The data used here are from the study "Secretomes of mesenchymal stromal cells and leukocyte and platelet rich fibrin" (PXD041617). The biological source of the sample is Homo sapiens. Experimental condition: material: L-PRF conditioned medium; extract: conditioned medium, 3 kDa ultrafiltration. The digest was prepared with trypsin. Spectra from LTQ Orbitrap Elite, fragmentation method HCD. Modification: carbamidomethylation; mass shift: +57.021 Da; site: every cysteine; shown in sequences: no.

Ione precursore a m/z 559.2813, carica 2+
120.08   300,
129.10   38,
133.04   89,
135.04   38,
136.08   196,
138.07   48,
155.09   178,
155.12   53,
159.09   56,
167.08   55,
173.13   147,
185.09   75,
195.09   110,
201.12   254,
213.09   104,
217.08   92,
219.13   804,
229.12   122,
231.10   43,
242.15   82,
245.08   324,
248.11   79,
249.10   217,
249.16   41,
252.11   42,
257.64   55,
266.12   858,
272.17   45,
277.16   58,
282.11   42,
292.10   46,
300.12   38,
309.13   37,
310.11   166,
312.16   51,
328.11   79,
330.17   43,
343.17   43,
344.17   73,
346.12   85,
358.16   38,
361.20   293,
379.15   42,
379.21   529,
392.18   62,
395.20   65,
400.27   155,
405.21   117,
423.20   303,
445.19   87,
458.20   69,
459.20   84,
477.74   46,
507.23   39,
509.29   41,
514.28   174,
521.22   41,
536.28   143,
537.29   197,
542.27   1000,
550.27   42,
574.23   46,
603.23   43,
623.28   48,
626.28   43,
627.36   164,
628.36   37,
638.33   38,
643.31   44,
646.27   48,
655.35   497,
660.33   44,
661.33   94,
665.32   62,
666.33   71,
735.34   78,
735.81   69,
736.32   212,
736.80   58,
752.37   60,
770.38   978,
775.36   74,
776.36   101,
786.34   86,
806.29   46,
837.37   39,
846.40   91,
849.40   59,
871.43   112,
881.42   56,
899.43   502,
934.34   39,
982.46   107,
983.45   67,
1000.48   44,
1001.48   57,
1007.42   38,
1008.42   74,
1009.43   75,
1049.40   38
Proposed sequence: HQLYIDETV (very strong)
Calculated mass: 1116.5451 Da
Precursor mass error: +2.6 ppm
Intensity explained: 64%
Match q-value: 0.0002
Source protein: Fibrinogen beta chain (FGB, P02675)
Protein positions: 179-187
Observed mass: 1116.548 Da
Order not shown by the fragments: H1-Q2
Peaks accounted for: 219.13 (y2), 266.12 (b2), 379.21 (b3), 542.27 (b4), 655.35 (b5), 770.38 (b6), 899.43 (b7), 1000.48 (b8), 201.12 (y2-H2O), 330.17 (y3-H2O), 445.19 (y4-H2O), 248.11 (b2-H2O), 249.10 (b2-NH3), 361.20 (b3-H2O), 638.33 (b5-NH3), 752.37 (b6-H2O), 881.42 (b7-H2O), 982.46 (b8-H2O), 983.45 (b8-NH3), 514.28 (a4), 627.36 (a5), 871.43 (a7), 550.27 (p-H2O++), 213.09 (int(ET-H2O)), 217.08 (int(DE-CO)), 229.12 (int(ID)), 231.10 (int(ET)), 242.15 (int(QL)), 245.08 (int(DE)), 249.16 (int(LY-CO)), 277.16 (int(LY)), 328.11 (int(DET-H2O)), 346.12 (int(DET)), 358.16 (int(IDE)), 392.18 (int(YID)), 405.21 (int(QLY)), 521.22 (int(YIDE)), 136.08 (imm(Y))